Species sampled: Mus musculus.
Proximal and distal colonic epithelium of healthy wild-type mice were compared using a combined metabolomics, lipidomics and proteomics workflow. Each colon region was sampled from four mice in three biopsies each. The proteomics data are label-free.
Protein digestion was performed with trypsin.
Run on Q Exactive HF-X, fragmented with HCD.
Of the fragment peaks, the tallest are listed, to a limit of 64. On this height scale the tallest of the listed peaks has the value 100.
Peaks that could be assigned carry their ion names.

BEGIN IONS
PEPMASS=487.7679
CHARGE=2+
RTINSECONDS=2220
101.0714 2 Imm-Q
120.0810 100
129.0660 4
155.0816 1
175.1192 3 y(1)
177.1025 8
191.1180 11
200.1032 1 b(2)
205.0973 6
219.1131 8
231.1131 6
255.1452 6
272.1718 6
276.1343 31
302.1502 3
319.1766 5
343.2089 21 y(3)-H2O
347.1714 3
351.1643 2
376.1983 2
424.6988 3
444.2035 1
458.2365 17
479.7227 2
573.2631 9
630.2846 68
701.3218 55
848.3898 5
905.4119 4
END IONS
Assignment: AQLAETVSR (45%)
Neutral mass: 973.521 Da